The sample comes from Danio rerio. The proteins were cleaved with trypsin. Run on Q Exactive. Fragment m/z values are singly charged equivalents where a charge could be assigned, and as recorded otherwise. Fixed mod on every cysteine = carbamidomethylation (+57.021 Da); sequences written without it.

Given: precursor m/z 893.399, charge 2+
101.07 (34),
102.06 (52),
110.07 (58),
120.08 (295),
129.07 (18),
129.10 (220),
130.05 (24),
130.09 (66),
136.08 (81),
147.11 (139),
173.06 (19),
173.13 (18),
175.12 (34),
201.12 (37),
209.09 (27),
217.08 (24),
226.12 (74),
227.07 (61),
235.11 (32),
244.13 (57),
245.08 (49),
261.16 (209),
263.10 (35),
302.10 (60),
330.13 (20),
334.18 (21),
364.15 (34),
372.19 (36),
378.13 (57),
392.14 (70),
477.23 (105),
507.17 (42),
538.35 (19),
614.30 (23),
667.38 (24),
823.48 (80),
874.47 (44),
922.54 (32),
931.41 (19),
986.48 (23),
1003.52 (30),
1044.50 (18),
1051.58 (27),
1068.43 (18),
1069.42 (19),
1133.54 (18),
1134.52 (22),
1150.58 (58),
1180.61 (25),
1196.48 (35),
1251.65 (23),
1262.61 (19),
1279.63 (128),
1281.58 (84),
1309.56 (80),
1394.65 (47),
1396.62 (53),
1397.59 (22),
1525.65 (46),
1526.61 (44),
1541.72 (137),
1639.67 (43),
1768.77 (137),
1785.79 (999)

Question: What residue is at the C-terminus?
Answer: Lysine, K.

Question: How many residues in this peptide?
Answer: Number of residues: 14.

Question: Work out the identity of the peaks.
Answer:
147.11: y1
261.16: y2
477.23: y4
874.47: y7
1003.52: y8
1150.58: y9
1279.63: y10
1394.65: y11
1541.72: y12
130.05: b1
245.08: b2
392.14: b3
507.17: b4
1068.43: b8
1196.48: b9
1309.56: b10
1525.65: b12
1639.67: b13
129.10: y1-H2O
130.09: y1-NH3
244.13: y2-NH3
372.19: y3-H2O
986.48: y8-NH3
1262.61: y10-NH3
227.07: b2-H2O
102.06: a1
217.08: a2
364.15: a3
1281.58: a10
1785.79: precursor
173.13: internal-LS-CO
201.12: internal-LS
235.11: internal-DF-CO
263.10: internal-DF
378.13: internal-DFD
101.07: imm. Q
120.08: imm. F

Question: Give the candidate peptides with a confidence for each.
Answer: [Acetyl]-SDFDEFERQLSENK (0.99)

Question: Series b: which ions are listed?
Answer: b1, b2, b3, b4, b8, b9, b10, b12 and b13.